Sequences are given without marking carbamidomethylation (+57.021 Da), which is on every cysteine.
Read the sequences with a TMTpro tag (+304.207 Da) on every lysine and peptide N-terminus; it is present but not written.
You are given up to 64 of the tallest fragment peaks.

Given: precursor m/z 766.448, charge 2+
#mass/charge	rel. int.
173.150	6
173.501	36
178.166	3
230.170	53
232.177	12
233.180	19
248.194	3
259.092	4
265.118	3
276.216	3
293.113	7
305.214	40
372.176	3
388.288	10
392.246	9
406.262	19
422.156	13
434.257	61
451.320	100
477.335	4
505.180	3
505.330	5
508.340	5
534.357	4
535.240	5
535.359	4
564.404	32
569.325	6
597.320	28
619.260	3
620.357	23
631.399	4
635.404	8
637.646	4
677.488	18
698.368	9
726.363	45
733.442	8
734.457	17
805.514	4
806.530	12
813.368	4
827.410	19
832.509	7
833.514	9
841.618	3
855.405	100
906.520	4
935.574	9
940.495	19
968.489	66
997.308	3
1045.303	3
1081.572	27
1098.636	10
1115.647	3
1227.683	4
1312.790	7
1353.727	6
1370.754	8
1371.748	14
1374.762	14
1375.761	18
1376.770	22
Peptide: EYEELIK - 99%
Modifications: only the fixed ones
Chemical formula: C58[13C]14H116N10[15N]4O21
Calculated monoisotopic mass: 1530.8791 Da
Cleavages seen: 6 of 6
Observed mass: 1530.881 Da
Order not shown by the fragments: none
Peak annotations:
  259.092 internal EE
  265.118 internal YE-CO
  293.113 internal YE
  305.214 whole tag
  372.176 internal EEL
  406.262 a1+
  422.156 internal YEE
  434.257 b1+
  451.320 y1+
  535.240 internal YEEL
  564.404 y2+
  569.325 a2+
  597.320 b2+
  677.488 y3+
  698.368 a3+
  726.363 b3+
  806.530 y4+
  827.410 a4+
  855.405 b4+
  935.574 y5+
  940.495 a5+
  968.489 b5+
  1081.572 b6+
  1098.636 y6+

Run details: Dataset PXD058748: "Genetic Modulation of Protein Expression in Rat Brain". Biological source: Rattus norvegicus. The sample: material: whole brain. Proteolysis was carried out with trypsin. Data were collected with HCD fragmentation on Orbitrap Fusion.